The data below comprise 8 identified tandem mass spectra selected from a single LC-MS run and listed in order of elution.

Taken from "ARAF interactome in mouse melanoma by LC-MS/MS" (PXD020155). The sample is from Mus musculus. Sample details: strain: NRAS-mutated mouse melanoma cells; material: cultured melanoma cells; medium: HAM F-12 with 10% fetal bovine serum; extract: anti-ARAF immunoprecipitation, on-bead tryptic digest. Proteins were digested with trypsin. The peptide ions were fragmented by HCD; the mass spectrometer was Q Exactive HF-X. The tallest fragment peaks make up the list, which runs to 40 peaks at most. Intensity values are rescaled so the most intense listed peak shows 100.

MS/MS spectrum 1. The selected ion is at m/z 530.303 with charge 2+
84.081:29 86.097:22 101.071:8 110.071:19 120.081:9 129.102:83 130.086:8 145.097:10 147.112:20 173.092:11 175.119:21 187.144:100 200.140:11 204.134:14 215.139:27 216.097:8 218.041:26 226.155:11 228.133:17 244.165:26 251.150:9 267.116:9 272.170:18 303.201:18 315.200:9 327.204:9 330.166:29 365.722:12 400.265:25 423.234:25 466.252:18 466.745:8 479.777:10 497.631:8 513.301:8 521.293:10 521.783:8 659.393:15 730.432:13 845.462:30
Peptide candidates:
* TLDAKMPRK, 0.98
Formula: C45H82N14O13S; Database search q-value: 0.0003; Observed mass: 1058.591 Da
Annotation: 84.08 -> imm K-NH3, 86.10 -> imm L/I, 129.10 -> y1-H2O, 130.09 -> y1-NH3, 147.11 -> y1, 187.14 -> a2, 200.14 -> AK internal, 215.14 -> b2, 330.17 -> b3, 365.72 -> y6 2+, 400.27 -> y3, 423.23 -> y7 2+, 479.78 -> y8 2+, 521.29 -> precursor-H2O 2+, 521.78 -> precursor-NH3 2+, 659.39 -> y5, 730.43 -> y6, 845.46 -> y7

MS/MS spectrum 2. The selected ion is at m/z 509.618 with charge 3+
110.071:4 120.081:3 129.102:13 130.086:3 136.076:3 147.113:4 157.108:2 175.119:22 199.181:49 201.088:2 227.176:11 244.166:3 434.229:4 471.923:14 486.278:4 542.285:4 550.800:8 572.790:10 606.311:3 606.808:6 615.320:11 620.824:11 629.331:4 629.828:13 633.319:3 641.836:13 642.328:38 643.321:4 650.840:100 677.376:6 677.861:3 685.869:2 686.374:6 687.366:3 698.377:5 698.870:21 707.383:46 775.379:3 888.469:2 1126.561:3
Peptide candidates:
* LLAEENQRLRER, 0.99
Formula: C63H111N23O21; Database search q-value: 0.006; Observed mass: 1525.832 Da
Annotation: 157.11 -> y1-H2O, 175.12 -> y1, 199.18 -> a2, 201.09 -> AE internal, 227.18 -> b2, 434.23 -> y10 3+, 471.92 -> y11 3+, 486.28 -> y7 2+, 542.29 -> y8-NH3 2+, 550.80 -> y8 2+, 606.31 -> y9-H2O 2+, 606.81 -> y9-NH3 2+, 615.32 -> y9 2+, 641.84 -> y10-H2O 2+, 642.33 -> y10-NH3 2+, 650.84 -> y10 2+, 698.38 -> y11-H2O 2+, 698.87 -> y11-NH3 2+, 707.38 -> y11 2+

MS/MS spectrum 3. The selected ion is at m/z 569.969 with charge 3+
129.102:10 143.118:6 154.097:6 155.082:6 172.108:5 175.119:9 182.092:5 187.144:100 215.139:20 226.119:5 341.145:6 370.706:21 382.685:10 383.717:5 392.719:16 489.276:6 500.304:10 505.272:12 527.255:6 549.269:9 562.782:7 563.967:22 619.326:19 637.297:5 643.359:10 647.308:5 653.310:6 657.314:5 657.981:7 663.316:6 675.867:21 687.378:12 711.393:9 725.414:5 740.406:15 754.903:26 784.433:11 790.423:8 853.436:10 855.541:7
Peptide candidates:
* QASALIDRPAPHFER, 0.99
Formula: C75H118N24O22; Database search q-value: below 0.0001; Observed mass: 1706.885 Da
Annotation: 172.11 -> a2, 175.12 -> y1, 182.09 -> b2-H2O, 226.12 -> y3 2+, 341.15 -> b4-NH3, 505.27 -> y8 2+, 562.78 -> y9 2+, 563.97 -> precursor-H2O 3+, 619.33 -> y10 2+, 675.87 -> y11 2+, 711.39 -> y12 2+, 754.90 -> y13 2+, 790.42 -> y14 2+, 853.44 -> y7

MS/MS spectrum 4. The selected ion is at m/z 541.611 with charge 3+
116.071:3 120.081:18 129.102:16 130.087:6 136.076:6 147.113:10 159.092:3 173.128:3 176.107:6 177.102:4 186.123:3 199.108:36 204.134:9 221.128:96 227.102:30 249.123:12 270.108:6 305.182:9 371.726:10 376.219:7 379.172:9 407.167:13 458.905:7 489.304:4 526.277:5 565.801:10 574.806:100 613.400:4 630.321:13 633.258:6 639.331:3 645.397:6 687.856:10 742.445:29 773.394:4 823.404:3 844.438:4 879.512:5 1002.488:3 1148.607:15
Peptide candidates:
* TFPEPGDHPGVLATGK, 0.99
Formula: C73H111N19O23; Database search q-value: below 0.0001; Observed mass: 1621.811 Da
Annotation: 120.08 -> imm F, 129.10 -> y1-H2O, 130.09 -> y1-NH3, 147.11 -> y1, 186.12 -> y2-H2O, 199.11 -> PE-CO internal, 204.13 -> y2, 221.13 -> a2, 227.10 -> PE internal, 249.12 -> b2, 270.11 -> PGD internal, 305.18 -> y3, 371.73 -> y8 2+, 376.22 -> y4, 407.17 -> PGDH internal, 458.91 -> y14 3+, 489.30 -> y5, 526.28 -> y11 2+, 565.80 -> y12-H2O 2+, 574.81 -> y12 2+, 630.32 -> y13-H2O 2+, 639.33 -> y13 2+, 645.40 -> y7, 687.86 -> y14 2+, 742.45 -> y8, 879.51 -> y9, 1148.61 -> y12

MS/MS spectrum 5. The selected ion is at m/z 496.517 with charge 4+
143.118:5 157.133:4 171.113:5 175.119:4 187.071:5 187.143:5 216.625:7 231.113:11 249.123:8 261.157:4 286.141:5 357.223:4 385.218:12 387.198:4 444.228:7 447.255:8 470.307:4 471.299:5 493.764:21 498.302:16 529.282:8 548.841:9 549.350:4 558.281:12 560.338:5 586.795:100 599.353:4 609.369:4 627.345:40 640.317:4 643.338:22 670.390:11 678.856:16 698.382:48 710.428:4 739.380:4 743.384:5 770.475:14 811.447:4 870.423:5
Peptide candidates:
* REVLEALGEVMVNRPRD, 0.99
Formula: C83H143N27O27S; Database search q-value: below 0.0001; Observed mass: 1982.039 Da
Annotation: 143.12 -> LG-CO internal, 171.11 -> LG internal, 187.07 -> GE internal, 286.14 -> GEV internal, 357.22 -> a3, 385.22 -> b3, 387.20 -> y3, 444.23 -> y7 2+, 470.31 -> a4, 493.76 -> y8 2+, 498.30 -> b4, 558.28 -> y9 2+, 586.80 -> y10 2+, 599.35 -> a5, 627.35 -> b5, 640.32 -> y5-NH3, 643.34 -> y11 2+, 670.39 -> a6, 678.86 -> y12 2+, 698.38 -> b6, 739.38 -> y6-NH3, 743.38 -> y13 2+, 870.42 -> y7-NH3

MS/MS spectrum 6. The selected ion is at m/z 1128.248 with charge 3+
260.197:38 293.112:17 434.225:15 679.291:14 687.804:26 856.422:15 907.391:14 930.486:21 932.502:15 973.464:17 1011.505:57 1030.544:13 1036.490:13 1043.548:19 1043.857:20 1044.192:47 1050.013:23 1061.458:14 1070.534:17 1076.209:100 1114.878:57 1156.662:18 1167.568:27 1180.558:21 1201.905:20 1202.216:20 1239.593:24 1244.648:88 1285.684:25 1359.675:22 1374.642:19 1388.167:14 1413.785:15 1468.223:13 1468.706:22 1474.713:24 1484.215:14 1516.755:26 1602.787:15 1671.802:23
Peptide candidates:
* GVPPPPGPPSEPVDWNFAQKELLEQQGIDIK, 0.90
Formula: C155H236N38O47; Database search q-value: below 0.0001; Observed mass: 3381.722 Da
Annotation: 260.20 -> y2, 930.49 -> y8, 1030.54 -> y17 2+, 1043.55 -> y9, 1043.86 -> y28 3+, 1044.19 -> y28 3+ 13C, 1076.21 -> y29 3+, 1156.66 -> y10, 1285.68 -> y11, 1413.79 -> y12, 1468.22 -> y26 2+, 1516.76 -> y27 2+

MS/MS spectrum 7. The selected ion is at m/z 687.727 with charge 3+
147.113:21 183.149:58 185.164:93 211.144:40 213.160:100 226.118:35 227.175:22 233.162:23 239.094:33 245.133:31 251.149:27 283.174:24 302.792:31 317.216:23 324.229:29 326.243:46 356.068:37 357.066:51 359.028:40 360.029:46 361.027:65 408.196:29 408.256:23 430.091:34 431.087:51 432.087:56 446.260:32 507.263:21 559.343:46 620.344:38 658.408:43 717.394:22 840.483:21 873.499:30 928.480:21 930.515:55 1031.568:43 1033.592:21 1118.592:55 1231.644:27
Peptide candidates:
* VLLMYPILSTGNTVIEAVK, 0.99
Formula: C95H161N21O27S; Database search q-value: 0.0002; Observed mass: 2060.159 Da
Annotation: 147.11 -> y1, 183.15 -> PI-CO internal, 185.16 -> a2, 211.14 -> PI internal, 213.16 -> b2, 227.18 -> LL internal, 317.22 -> y3, 324.23 -> PIL internal, 326.24 -> b3, 446.26 -> y4, 559.34 -> y5, 620.34 -> b5, 658.41 -> y6, 717.39 -> b6, 873.50 -> y8, 930.52 -> y9, 1031.57 -> y10, 1118.59 -> y11

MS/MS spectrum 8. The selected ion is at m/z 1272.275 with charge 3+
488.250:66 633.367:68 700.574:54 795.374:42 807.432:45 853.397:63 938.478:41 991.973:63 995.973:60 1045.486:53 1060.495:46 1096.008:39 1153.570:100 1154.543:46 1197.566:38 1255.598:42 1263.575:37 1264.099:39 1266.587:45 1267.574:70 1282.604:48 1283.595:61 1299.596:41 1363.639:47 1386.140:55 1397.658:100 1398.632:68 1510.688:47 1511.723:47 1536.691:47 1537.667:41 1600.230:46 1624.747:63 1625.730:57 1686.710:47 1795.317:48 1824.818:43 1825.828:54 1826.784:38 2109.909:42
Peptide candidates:
* LIMEEKADDERIFDWVEANLDESQMSSPTFLR, 0.90
Formula: C166H256N42O57S2; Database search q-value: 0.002; Observed mass: 3813.803 Da
Annotation: 633.37 -> y5, 807.43 -> y7, 853.40 -> b14 2+, 938.48 -> y8, 995.97 -> b16 2+, 1045.49 -> b9, 1060.50 -> b17 2+, 1096.01 -> b18 2+, 1153.57 -> y10, 1266.59 -> precursor-NH3 3+, 1282.60 -> y11, 1397.66 -> y12, 1510.69 -> y13, 1600.23 -> y27 2+, 1624.75 -> y14, 1824.82 -> y16, 1825.83 -> y16 13C